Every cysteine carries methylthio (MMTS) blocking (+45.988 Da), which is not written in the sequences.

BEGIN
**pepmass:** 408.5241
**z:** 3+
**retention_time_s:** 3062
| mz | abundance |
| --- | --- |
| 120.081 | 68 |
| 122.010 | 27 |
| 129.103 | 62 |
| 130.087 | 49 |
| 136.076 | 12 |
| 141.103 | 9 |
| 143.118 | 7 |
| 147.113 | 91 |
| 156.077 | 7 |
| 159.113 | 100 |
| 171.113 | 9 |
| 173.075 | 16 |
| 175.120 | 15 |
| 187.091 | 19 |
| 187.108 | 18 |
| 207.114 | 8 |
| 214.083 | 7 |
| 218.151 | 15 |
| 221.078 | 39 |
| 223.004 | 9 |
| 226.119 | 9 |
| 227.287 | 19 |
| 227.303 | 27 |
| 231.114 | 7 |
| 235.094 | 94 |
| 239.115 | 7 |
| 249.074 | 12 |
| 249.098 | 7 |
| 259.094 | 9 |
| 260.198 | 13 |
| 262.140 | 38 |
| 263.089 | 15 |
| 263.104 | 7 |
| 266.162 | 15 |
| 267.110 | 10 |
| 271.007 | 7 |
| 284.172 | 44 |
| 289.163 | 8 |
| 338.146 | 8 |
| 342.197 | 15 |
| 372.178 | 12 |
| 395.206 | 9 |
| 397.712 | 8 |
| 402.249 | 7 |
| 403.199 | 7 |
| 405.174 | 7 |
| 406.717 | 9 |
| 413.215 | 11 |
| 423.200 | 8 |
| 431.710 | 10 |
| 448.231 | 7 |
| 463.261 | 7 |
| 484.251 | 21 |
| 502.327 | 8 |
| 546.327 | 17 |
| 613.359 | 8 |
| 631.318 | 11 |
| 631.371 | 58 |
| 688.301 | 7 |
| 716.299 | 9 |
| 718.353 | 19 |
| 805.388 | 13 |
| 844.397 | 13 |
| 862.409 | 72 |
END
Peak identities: 147.113: y1 +K | 284.172: y2 +H | 413.215: y3 +E | 207.114: y3^2 | 484.251: y4 +A | 631.318: y5 +F | 718.353: y6 +S | 805.388: y7 +S | 403.199: y7^2 | 862.409: y8 +G | 431.710: y8^2 | 249.074: b2 +VC | 129.103: y1-H2O | 130.087: y1-NH3 | 266.162: y2-H2O | 395.206: y3-H2O | 844.397: y8-H2O | 423.200: y8-NH3^2 | 221.078: a2 | 338.146: internal AEH | 120.081: F immonium
Best match: VCLGSSFAEHK (confidence 99%)
Mods: only the fixed ones | Formula: C52H82N14O16S2 | Theoretical neutral mass: 1222.5475 Da | Matched intensity: 45% | Bonds covered: 9 of 10 | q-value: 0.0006 | Observed mass: 1222.550 Da | Stretches of unproven order: V1-C2

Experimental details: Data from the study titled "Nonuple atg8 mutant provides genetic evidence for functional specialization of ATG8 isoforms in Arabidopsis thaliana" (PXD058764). This sample is of Arabidopsis thaliana origin. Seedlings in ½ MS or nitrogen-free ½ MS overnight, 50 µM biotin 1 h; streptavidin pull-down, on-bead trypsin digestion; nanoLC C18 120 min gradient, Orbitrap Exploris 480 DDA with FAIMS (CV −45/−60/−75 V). Sample details: strain: Col-0; material: seedlings, 7-day-old; extract: streptavidin pull-down of biotinylated proteins, on-bead trypsin digest. Protease used: trypsin. MS/MS on Orbitrap Exploris 480, fragmentation by HCD.